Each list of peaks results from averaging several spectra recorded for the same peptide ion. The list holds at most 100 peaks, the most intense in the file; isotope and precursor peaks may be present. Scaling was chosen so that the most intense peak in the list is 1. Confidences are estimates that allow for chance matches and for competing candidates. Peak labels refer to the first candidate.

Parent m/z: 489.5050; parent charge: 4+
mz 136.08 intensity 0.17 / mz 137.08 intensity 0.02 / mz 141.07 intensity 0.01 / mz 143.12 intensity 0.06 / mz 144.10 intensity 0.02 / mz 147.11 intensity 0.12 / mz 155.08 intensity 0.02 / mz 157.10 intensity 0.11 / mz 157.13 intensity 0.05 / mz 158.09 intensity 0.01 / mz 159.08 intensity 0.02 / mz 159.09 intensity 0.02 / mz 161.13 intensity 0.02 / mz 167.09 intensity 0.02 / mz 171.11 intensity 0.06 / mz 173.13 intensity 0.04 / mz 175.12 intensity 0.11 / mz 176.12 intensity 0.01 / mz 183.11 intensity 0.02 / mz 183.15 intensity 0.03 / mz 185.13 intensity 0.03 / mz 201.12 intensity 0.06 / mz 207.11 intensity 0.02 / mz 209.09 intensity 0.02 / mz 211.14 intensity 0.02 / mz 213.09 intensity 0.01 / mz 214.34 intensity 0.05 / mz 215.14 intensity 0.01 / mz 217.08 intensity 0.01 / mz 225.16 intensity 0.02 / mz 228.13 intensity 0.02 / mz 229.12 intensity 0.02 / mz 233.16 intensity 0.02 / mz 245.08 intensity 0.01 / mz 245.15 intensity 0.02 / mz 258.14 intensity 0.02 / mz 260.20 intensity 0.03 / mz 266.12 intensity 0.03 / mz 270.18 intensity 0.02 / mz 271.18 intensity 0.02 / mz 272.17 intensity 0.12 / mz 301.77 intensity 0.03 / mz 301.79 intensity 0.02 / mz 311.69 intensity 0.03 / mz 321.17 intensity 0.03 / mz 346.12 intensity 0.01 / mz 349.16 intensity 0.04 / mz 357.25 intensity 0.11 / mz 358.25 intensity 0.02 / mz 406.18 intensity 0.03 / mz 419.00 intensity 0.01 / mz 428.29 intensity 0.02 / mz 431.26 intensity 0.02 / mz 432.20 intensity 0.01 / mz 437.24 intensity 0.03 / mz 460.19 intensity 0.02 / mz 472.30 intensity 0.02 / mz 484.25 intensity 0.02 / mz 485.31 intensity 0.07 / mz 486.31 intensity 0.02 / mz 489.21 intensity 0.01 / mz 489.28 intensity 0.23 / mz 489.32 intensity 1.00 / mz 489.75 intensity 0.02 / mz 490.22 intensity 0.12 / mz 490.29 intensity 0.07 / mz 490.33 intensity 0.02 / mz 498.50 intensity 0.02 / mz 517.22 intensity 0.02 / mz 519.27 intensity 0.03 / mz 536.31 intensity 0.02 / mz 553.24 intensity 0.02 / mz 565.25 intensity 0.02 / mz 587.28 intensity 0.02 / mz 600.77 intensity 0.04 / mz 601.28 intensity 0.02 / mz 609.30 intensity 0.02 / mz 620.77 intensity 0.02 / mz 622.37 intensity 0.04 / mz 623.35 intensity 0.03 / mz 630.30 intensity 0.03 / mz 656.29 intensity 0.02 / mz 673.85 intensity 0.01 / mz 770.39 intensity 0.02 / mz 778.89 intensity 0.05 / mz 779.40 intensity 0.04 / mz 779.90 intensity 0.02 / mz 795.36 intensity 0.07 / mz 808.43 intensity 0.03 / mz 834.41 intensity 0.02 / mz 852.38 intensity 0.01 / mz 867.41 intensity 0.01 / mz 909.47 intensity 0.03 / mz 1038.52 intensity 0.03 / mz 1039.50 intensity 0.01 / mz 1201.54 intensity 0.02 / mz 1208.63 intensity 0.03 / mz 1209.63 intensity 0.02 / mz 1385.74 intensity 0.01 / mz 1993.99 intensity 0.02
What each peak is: 147.11 -> y1; 357.25 -> y3; 485.31 -> y5; 171.11 -> b2; 143.12 -> a2; 778.89 -> y16++; 622.37 -> y6; 349.16 -> int PGGH; 779.40 -> y16++ M+1; 260.20 -> y2; 1208.63 -> y12; 406.18 -> int PGGHG; 808.43 -> y8; 1038.52 -> y10; 311.69 -> y6++; 909.47 -> y9; 519.27 -> int PGGHGI; 266.12 -> int HGA; 779.90 -> y16++ M+2; 358.25 -> y3 M+1; 428.29 -> y4; 270.18 -> b3; 486.31 -> y5 M+1; 834.41 -> y17-H2O++; 1209.63 -> y12 M+1
Candidates, best first: {"IGVEPGGHGIETGEHGAPLK": 0.99}
PTMs: none
Monoisotopic mass: 1953.9908 Da
Cleavages seen: 13 of 19
Taxon: Escherichia coli

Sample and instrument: The sample was sourced from Escherichia coli. Fragmentation = HCD.